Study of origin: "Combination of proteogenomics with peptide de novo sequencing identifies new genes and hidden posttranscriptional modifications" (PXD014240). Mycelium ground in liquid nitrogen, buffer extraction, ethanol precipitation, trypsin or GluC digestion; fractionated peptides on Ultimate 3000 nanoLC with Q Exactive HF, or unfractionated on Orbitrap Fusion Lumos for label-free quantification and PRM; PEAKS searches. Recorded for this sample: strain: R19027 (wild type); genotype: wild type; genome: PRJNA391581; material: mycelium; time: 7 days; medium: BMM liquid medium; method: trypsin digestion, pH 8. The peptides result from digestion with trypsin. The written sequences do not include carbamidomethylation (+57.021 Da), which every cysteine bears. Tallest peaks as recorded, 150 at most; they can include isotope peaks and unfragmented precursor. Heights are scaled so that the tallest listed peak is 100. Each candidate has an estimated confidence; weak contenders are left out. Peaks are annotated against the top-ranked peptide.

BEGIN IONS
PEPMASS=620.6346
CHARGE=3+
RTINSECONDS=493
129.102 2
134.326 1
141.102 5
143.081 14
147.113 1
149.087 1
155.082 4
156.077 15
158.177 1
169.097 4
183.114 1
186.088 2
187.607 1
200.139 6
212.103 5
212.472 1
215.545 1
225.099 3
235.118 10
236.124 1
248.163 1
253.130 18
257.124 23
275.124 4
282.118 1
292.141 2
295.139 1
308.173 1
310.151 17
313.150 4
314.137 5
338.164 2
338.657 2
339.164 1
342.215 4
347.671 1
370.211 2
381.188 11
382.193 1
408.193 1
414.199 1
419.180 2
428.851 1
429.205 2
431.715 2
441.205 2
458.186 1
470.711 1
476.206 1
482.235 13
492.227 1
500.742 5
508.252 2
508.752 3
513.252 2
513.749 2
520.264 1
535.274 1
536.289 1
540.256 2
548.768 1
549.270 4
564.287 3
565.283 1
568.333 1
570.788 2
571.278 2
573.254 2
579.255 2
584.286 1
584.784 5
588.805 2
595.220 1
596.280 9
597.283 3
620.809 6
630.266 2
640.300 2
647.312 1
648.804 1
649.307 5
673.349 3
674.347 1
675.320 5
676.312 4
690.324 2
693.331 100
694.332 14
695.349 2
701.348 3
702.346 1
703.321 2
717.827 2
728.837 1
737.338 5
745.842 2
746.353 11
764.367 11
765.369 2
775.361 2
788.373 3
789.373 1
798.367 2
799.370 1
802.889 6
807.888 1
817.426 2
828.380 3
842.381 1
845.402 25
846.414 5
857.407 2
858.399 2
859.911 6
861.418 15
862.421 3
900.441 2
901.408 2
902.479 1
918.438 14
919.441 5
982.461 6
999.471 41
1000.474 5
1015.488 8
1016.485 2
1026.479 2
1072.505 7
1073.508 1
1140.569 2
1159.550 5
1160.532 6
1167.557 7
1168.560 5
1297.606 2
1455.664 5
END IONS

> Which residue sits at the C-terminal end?
That is histidine (H).

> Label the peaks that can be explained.
156.077 y1 +H; 253.130 y2 +P; 310.151 y3 +G; 381.188 y4 +A; 482.235 y5 +T; 596.280 y6 +N; 693.331 y7 +P; 764.367 y8 +A; 861.418 y9 +P; 918.438 y10 +G; 1015.488 y11 +P; 508.252 y11++; 1072.505 y12 +G; 1159.550 y13 +S; 648.804 y14++ +H; 745.842 y16++ +GH; 143.081 b2 +AA; 257.124 b3 +N; 370.211 b4 +L; 564.287 b6 +GH; 701.348 b7 +H; 788.373 b8 +S; 845.402 b9 +G; 999.471 b11 +PG; 548.768 b12++ +P; 1167.557 b13 +A; 584.286 b13++; 235.118 y2-H2O; 292.141 y3-H2O; 579.255 y6-NH3; 675.320 y7-H2O; 676.312 y7-NH3; 338.164 y7-H2O++; 338.657 y7-NH3++; 746.353 y8-H2O; 900.441 y10-H2O; 901.408 y10-NH3; 571.278 y13-H2O++; 640.300 y14-NH3++; 737.338 y16-NH3++; 828.380 b9-NH3; 414.199 b9-H2O++; 982.461 b11-NH3; 540.256 b12-NH3++; 342.215 a4; 673.349 a7; 141.102 internal PA-CO; 155.082 internal GP; 169.097 internal PA; 186.088 internal AN; 212.103 internal PN; 225.099 internal HS; 275.124 internal HH; 282.118 internal HSG; 295.139 internal PNT-H2O; 308.173 internal LGH; 313.150 internal PNT; 419.180 internal GHHS; 441.205 internal PNTAG; 236.124 y2-H2O isotope; 382.193 y4 isotope; 597.283 y6 isotope; 674.347 a7 isotope; 694.332 y7 isotope; 702.346 b7 isotope; 765.369 y8 isotope; 789.373 b8 isotope; 862.421 y9 isotope; 919.441 y10 isotope; 1000.474 b11 isotope; 1016.485 y11 isotope; 1073.508 y12 isotope; 1168.560 b13 isotope

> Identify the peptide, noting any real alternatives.
AANLGHHSGPGPAPNTAGPH
Match confidence: high, 99%
Competing matches: -

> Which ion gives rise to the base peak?
What appears at m/z 693.331 is y7, namely the last 7 residues (PNTAGPH), charge 1+.